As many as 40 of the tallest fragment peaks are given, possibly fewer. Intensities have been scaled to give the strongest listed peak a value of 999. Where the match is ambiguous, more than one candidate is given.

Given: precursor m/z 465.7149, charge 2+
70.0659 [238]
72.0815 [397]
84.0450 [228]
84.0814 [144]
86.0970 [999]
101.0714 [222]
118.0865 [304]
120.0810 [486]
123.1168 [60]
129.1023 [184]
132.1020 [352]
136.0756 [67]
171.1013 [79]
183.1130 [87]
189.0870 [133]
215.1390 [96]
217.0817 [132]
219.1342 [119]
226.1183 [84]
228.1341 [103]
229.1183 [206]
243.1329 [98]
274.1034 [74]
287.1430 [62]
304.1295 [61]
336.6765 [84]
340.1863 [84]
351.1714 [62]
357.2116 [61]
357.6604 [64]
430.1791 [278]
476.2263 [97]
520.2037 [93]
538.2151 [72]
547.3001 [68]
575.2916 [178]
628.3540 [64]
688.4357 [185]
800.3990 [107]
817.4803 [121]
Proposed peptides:
* SEGYTFQV, good, 95%
Mods: none | Molecular formula: C42H59N9O15 | Share of listed intensity explained: 38% | Backbone bonds with an ion: 4 of 7 | Source protein: Importin subunit alpha-1 (KPNA2, P52292) | Location: 512-519 | Measured neutral mass: 929.415 Da | Residues the ladder does not order: S1-E2, Y4-T5, F6-Q7
Marked peaks:
70.0659 [238] (unassigned)
72.0815 [397] (imm. V)
84.0450 [228] (imm. E-18)
84.0814 [144] (unassigned)
86.0970 [999] (unassigned)
101.0714 [222] (imm. Q)
118.0865 [304] (y1)
120.0810 [486] (imm. F)
123.1168 [60] (unassigned)
129.1023 [184] (unassigned)
132.1020 [352] (unassigned)
136.0756 [67] (imm. Y)
171.1013 [79] (unassigned)
183.1130 [87] (unassigned)
189.0870 [133] (a2)
215.1390 [96] (unassigned)
217.0817 [132] (b2)
219.1342 [119] (unassigned)
226.1183 [84] (unassigned)
228.1341 [103] (y2-18)
229.1183 [206] (y2-17)
243.1329 [98] (unassigned)
274.1034 [74] (b3)
287.1430 [62] (unassigned)
304.1295 [61] (unassigned)
336.6765 [84] (unassigned)
340.1863 [84] (unassigned)
351.1714 [62] (unassigned)
357.2116 [61] (unassigned)
357.6604 [64] (unassigned)
430.1791 [278] (unassigned)
476.2263 [97] (unassigned)
520.2037 [93] (b5-18)
538.2151 [72] (b5)
547.3001 [68] (unassigned)
575.2916 [178] (unassigned)
628.3540 [64] (unassigned)
688.4357 [185] (unassigned)
800.3990 [107] (unassigned)
817.4803 [121] (unassigned)

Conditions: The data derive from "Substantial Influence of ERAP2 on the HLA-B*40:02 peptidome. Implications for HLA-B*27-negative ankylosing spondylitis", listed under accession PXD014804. The sample originates from Homo sapiens. Conditions of this sample: strain: HMy2.C1R transfected with HLA-B*40:02; material: B lymphoblastoid cells; extract: HLA class I-bound peptides (W6/32 immunoaffinity, acid elution). No protease digestion was performed before the peptides were measured. Measured on Q Exactive (HCD).